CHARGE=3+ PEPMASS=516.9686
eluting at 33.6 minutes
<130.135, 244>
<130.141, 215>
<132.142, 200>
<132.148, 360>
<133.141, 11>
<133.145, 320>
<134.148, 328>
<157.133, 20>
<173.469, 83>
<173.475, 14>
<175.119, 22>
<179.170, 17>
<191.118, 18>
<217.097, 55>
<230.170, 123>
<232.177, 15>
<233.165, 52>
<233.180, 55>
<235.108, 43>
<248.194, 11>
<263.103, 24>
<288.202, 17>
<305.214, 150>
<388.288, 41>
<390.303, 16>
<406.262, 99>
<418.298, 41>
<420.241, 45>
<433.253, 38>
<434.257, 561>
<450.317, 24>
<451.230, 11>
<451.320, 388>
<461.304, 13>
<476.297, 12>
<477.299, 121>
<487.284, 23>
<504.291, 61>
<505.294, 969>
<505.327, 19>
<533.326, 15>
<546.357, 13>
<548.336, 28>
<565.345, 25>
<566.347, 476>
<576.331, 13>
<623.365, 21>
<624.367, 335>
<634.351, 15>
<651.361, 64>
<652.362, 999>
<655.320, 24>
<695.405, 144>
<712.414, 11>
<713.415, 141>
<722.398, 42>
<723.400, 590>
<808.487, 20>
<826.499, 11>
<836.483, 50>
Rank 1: [iTRAQ8plex]-EAFALFDK[iTRAQ8plex] 0.99
Molecular formula: C59[13C]14H113N15[15N]2O19; Error: +2.0 ppm; Share of listed intensity explained: 66%; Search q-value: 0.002; Protein: Calmodulin (CMD1, P06787); Organism: Saccharomyces cerevisiae; Neutral mass: 1547.884 Da
Peak assignments: 235.108 int(FD-CO), 263.103 int(FD), 305.214 cleaved tag, 406.262 a1, 434.257 b1, 451.320 y1, 477.299 a2, 487.284 b2-H2O, 505.294 b2, 548.336 y2-H2O, 566.347 y2, 624.367 a3, 634.351 b3-H2O, 652.362 b3, 695.405 y3-H2O, 713.415 y3, 723.400 b4, 808.487 y4-H2O, 826.499 y4, 836.483 b5

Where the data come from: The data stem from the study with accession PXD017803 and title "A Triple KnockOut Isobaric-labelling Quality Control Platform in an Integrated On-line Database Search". Derived from Saccharomyces cerevisiae. The study presents a quality control platform for isobaric-tag (TMTpro) quantification built on a Triple Knock-Out yeast digest standard, in which knockout channels reveal ratio compression from ion interference. Labelled standard digests are acquired with different acquisition methods to compare interference and instrument performance. Enzyme: trypsin. Ion dissociation was performed by HCD.